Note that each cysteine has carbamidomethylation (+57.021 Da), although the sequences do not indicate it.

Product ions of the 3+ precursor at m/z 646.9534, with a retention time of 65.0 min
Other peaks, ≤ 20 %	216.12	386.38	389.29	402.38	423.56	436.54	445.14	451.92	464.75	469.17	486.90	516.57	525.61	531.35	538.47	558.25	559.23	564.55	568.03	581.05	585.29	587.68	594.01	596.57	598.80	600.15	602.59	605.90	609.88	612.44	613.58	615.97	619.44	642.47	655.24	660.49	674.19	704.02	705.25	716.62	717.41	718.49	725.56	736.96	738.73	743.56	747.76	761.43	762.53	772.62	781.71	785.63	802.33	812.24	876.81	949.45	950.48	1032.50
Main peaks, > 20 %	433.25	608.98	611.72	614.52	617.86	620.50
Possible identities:
1. DAEEWFFTKTEELNR and an aluminium ion in place of three protons (+23.958 Da), position not fixed by the fragments, probability 40%
Measured neutral mass: 1937.838 Da
Matched peaks: y(3) at 402.38, y(4) at 531.35, y(5) at 660.49, y(6) at 761.43, y(7)^2 at 445.14, y(13)^3 at 585.29, y(14)^3 at 608.98, b(4) at 469.17, b(5) at 655.24, b(6) at 802.33, b(7) at 949.45, b(11)^2 at 705.25, y(5)-H2O at 642.47, b(7) 13C at 950.48

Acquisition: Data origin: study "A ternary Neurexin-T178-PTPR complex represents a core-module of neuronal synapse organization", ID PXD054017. The study covers Mus musculus and Rattus norvegicus. Experimental condition: material: brain membrane fraction; genotype: HA-NLGN1 knock-in; treatment: affinity purification with anti-HA-NLGN1; method: Orbitrap Elite, CID top10. The digesting enzyme was trypsin. The fragment scans are low resolution (about ±0.5 m/z).